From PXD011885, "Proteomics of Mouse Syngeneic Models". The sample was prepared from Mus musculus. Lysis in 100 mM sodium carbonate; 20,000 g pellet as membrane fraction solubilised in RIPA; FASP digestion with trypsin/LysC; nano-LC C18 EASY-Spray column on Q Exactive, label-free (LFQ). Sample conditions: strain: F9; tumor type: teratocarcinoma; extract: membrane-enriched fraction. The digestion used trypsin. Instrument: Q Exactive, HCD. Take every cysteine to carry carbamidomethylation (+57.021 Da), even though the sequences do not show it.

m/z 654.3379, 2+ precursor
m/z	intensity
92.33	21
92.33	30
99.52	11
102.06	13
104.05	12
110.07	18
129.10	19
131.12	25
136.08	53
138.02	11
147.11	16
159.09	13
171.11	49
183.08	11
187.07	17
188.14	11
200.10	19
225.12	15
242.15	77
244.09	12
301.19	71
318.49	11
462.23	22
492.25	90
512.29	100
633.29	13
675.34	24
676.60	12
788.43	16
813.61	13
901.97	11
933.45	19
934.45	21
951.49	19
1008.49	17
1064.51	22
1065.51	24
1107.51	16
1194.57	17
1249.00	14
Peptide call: IGEGYLYPNPGK
Estimated confidence: confident
Alternatives: none found
Modified residues: none | Molecular formula: C61H90N14O18 | Monoisotopic mass: 1306.6558 Da | Matched intensity: 43% | Bond coverage: 8 of 11 | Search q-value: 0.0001 | Protein match: Gap junction beta-5 protein (Gjb5, Q02739) | Measured neutral mass: 1306.661 Da
Interpreted peaks:
92.33	21	none
92.33	30	none
99.52	11	none
102.06	13	imm(E)
104.05	12	none
110.07	18	none
129.10	19	y1-18
131.12	25	none
136.08	53	imm(Y)
138.02	11	none
147.11	16	y1
159.09	13	none
171.11	49	b2
183.08	11	none
187.07	17	none
188.14	11	none
200.10	19	none
225.12	15	none
242.15	77	none
244.09	12	internal GEG
301.19	71	y3
318.49	11	none
462.23	22	none
492.25	90	none
512.29	100	y5
633.29	13	none
675.34	24	y6
676.60	12	none
788.43	16	y7
813.61	13	none
901.97	11	none
933.45	19	none
934.45	21	y8-17
951.49	19	y8
1008.49	17	none
1064.51	22	none
1065.51	24	none
1107.51	16	none
1194.57	17	y11
1249.00	14	none